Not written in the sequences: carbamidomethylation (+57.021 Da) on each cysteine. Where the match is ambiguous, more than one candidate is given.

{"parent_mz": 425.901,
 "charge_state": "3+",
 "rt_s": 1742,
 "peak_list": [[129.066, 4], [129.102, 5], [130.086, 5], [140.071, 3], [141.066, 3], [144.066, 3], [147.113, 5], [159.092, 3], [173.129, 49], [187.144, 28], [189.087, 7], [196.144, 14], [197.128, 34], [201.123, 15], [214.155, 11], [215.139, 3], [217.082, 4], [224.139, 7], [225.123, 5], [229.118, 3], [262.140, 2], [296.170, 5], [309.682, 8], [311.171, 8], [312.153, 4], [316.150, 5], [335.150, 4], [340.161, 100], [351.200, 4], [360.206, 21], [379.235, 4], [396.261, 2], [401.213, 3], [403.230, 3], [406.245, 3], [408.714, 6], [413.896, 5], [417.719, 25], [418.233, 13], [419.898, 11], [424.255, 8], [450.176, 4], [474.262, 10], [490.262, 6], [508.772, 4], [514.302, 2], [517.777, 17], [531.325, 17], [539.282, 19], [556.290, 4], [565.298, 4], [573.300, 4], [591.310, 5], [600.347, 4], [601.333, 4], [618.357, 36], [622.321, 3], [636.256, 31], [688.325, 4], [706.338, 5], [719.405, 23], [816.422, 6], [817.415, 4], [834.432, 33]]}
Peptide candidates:
1. QLSLDTSIRDK 0.99
PTMs: none; Formula: C53H94N16O20; Calculated mass: 1274.6830 Da; Explained intensity: 57%; Order not fixed by the main ion series: Q1-L2, I8-R9
Peaks accounted for: 129.102: y1-H2O, 130.086: y1-NH3, 147.113: y1, 173.129: int. LS-CO, 189.087: int. TS, 201.123: int. LS, 214.155: a2, 217.082: int. DT, 224.139: b2-H2O, 225.123: b2-NH3, 229.118: int. LD, 262.140: y2, 309.682: y5 2+, 311.171: b3-H2O, 312.153: b3-NH3, 316.150: int. SLD, 351.200: y6-H2O 2+, 360.206: y6 2+, 401.213: y3-NH3, 408.714: y7-H2O 2+, 417.719: y7 2+, 419.898: prec-H2O 3+, 424.255: b4-H2O, 474.262: y8 2+, 508.772: y9-H2O 2+, 514.302: y4-NH3, 517.777: y9 2+, 531.325: y4, 539.282: b5-H2O, 556.290: b10-H2O 2+, 565.298: b10 2+, 600.347: y5-H2O, 601.333: y5-NH3, 618.357: y5, 719.405: y6, 816.422: y7-H2O, 834.432: y7

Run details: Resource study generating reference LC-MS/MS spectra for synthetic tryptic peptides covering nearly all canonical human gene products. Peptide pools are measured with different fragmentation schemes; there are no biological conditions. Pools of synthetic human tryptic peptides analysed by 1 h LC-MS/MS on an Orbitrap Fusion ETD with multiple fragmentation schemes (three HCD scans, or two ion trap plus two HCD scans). Sample details: run type: standard. Tandem mass spectra were obtained by HCD. Material: synthetic peptides.